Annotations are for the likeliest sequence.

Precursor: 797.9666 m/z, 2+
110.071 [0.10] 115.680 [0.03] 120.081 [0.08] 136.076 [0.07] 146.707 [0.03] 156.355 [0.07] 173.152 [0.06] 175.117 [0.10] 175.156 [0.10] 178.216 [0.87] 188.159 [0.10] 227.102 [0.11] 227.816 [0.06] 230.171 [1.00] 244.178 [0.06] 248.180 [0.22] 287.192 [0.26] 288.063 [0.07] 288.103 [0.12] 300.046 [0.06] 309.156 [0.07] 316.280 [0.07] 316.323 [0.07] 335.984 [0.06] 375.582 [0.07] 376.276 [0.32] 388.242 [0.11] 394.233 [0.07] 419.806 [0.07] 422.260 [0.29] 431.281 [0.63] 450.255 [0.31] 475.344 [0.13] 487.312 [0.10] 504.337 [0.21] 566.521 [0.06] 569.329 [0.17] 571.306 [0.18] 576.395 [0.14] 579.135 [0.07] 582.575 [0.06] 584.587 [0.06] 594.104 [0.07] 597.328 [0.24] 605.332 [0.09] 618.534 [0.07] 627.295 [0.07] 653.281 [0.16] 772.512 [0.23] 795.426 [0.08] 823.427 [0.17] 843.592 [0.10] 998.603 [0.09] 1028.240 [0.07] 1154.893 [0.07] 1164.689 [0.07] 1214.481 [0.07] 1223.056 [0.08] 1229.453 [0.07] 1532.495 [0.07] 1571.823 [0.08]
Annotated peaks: 376.276 [y1+], 475.344 [y2+], 576.395 [y3+], 772.512 [y5+], 998.603 [y7+], 287.192 [b1+], 450.255 [b2+], 597.328 [b3+], 422.260 [a2+], 569.329 [a3+], 120.081 [Imm-F], 136.076 [Imm-Y], 230.171 [tag ion]
Possible identities:
  (tmt)-GYFPEPVTVK(tmt) (prob. 99%)
Modifications: a TMT 6/10/11-plex tag on the N-terminus and a TMT 6/10/11-plex tag on K10
Elemental formula: C71[13C]8H121N13[15N]2O19
Monoisotopic mass: 1593.9172 Da
Cleavages seen: 7 of 9
Residues the ladder does not order: P4-E5, P6-V7

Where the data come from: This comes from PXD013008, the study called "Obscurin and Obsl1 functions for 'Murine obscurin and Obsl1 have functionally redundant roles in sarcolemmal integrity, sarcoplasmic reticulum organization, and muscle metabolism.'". The sample originates from Mus musculus. Experimental condition: run type: fraction series; material: soleus muscle. Digestion: trypsin. Instrument = LTQ Orbitrap Elite; fragmentation = HCD.